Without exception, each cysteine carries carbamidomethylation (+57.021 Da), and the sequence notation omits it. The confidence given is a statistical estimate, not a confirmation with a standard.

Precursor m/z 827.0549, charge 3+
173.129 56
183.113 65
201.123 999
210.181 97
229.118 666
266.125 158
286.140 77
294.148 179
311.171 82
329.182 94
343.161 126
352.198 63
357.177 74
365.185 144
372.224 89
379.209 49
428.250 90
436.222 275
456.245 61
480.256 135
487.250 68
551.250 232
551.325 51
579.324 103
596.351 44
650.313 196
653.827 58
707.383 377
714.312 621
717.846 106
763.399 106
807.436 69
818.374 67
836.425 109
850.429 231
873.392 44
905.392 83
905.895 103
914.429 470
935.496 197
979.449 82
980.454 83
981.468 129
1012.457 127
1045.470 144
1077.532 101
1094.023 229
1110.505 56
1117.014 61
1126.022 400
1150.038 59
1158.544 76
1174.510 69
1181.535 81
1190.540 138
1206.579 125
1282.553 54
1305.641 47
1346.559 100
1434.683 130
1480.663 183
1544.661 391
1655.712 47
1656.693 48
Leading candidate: VEGGITLHQPTGDEMSIYDAAM(+15.99)K
Probability: 0.99
Theoretical neutral mass: 2478.1407 Da; Share of listed intensity explained: 84%; Bond coverage: 17 of 22; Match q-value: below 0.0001
Assigned peaks: a2 201.12, b2 229.12, y6 714.31, y8 914.43, y21(2+) 1126.02, y14 1544.66, y4 436.22, y5 551.25, y8-CH4SO 850.43, y21-CH4SO(2+) 1094.02, b9 935.50, y6-CH4SO 650.31, y14-CH4SO 1480.66, y2 294.15, internal HQ 266.13, y3 365.19, y9 1045.47, y22(2+) 1190.54, internal TLHQ 480.26, b14 1434.68, y9-CH4SO 981.47, y18(2+) 1012.46, b4 343.16, b14(2+) 717.85, y7-CH4SO 763.40, y16(2+) isotope 905.90, y12 1346.56, internal GGIT 329.18, a5 428.25, y4-CH4SO 372.22, y18-CH4SO(2+) 980.45, y16(2+) 905.39, y22-H2O(2+) 1181.54, b3 286.14, y22-CH4SO(2+) 1158.54, internal EGGI 357.18, y10 1174.51, b8 807.44, y5-CH4SO 487.25, b16-NH3(2+) 818.37, internal TLH 352.20, b5 456.25, y21-H2O(2+) 1117.01, internal LHQ 379.21, b13 1305.64, y16-CH4SO(2+) 873.39

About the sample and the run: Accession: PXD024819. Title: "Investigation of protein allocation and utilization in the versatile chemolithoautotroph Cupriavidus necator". The material is from Cupriavidus necator H16. Conditions of this sample: strain: H16 (DSM 428); genome: GCA_000009285.2; material: whole cells; setting: chemostat steady state; medium: minimal medium, ammonium limitation (fructose carbon source); dilution rate: 0.20 per hour. The digest was prepared with trypsin. The measurements used Q Exactive HF as the mass spectrometer and HCD for fragmentation.